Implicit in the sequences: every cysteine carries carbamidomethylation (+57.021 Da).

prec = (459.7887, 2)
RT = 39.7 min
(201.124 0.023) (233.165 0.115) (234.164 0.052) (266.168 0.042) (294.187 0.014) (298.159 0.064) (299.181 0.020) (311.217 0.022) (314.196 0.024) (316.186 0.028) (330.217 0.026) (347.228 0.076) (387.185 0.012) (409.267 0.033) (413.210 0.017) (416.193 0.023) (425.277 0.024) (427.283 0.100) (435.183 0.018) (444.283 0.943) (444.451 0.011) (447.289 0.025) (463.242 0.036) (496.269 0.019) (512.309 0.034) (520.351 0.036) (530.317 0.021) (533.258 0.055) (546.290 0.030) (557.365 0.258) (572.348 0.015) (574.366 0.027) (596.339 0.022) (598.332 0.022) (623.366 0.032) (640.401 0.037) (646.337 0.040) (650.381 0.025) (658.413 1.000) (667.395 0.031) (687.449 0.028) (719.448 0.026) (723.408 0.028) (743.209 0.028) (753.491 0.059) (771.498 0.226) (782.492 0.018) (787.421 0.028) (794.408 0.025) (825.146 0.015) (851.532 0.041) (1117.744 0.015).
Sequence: FITLPISK, 99%
Mods: none; Theoretical neutral mass: 917.5586 Da; Mass error: +4.6 ppm; Measured neutral mass: 917.563 Da; Residues whose order the peaks leave open: I6-K8
Peaks accounted for:
mz,ion
347.228,y3
444.283,y4
557.365,y5
658.413,y6
771.498,y7
572.348,b5
640.401,y6-H2O
753.491,y7-H2O
233.165,a2
201.124,int IS
425.277,int ITLP

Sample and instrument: The sample was obtained from Flavobacterium johnsoniae. For digestion, trypsin was used. Instrument | timsTOF Pro.